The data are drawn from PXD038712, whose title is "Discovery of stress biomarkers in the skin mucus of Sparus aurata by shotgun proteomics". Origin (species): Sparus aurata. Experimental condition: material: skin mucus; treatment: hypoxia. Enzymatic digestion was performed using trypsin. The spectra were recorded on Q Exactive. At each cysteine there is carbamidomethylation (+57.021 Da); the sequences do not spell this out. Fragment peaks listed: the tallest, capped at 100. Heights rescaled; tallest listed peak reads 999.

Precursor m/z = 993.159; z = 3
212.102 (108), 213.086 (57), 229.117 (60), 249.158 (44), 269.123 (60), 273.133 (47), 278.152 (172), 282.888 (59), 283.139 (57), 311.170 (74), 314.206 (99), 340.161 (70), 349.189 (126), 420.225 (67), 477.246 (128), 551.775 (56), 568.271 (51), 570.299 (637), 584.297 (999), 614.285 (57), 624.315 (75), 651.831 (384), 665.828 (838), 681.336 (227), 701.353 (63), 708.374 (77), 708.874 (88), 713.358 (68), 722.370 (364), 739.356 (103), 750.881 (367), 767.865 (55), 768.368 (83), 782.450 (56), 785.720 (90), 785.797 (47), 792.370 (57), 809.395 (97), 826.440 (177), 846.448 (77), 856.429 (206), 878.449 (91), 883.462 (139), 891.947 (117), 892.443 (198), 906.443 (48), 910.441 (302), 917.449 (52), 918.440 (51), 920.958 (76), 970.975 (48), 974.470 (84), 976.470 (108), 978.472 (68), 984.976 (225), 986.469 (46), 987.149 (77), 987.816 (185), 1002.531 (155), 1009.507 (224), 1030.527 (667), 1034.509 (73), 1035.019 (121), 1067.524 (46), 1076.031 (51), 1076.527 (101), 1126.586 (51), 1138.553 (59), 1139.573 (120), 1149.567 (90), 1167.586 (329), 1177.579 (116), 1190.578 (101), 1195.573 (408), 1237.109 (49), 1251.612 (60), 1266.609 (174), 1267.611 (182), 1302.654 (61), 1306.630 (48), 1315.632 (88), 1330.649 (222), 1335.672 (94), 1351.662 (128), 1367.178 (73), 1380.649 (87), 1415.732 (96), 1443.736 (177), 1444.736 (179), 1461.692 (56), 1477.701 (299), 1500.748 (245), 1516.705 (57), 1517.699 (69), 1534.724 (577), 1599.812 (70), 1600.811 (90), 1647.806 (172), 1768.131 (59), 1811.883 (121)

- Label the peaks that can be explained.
  212.102 int. PN, 229.117 b2+, 269.123 int. GPN, 278.152 y2+, 283.139 int. PNA, 340.161 int. GPNA, 349.189 y3+, 420.225 y4+, 477.246 y5+, 568.271 int. PNAGEV, 584.297 b10++, 614.285 b5+, 624.315 y6+, 665.828 b11++, 681.336 y7+, 713.358 b6+, 722.370 b12++, 739.356 y15++, 750.881 b13++, 767.865 y16++, 768.368 y16++ iso1, 792.370 y8-NH3+, 809.395 y8+, 826.440 b7+, 856.429 b15++, 883.462 b8+, 891.947 b16++, 892.443 b16++ iso1, 910.441 y9+, 974.470 y19++, 976.470 b18-NH3++, 984.976 b18++, 987.149 p-H2O+++, 1002.531 a9+, 1009.507 y10+, 1030.527 b9+, 1034.509 b19++, 1035.019 b19++ iso1, 1076.031 b20-H2O++, 1076.527 b20-H2O++ iso1, 1138.553 y11+, 1149.567 b10-H2O+, 1167.586 b10+, 1177.579 b22++, 1195.573 y12+, 1266.609 y13+, 1267.611 y13+ iso1, 1302.654 a11+, 1306.630 b25-NH3++, 1330.649 b11+, 1380.649 y14+, 1415.732 a12+, 1443.736 b12+, 1444.736 b12+ iso1, 1477.701 y15+, 1500.748 b13+, 1516.705 y16-H2O+, 1517.699 y16-NH3+, 1534.724 y16+, 1647.806 y17+

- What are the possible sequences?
  LDNDRVIGFHYLGPNAGEVTQGFGAAMK (99%)

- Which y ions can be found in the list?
  y2, y3, y4, y5, y6, y7, y8, y9, y10, y11, y12, y13, y14, y15, y16, y17 and y19.

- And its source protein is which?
  thioredoxin-disulfide reductase (NADPH) (TXNRD3, A0A671UZH0), residues 546 to 573.

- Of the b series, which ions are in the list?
  b2, b5, b6, b7, b8, b9, b10, b11, b12, b13, b15, b16, b18, b19 and b22.

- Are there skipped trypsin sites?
  1: after R5.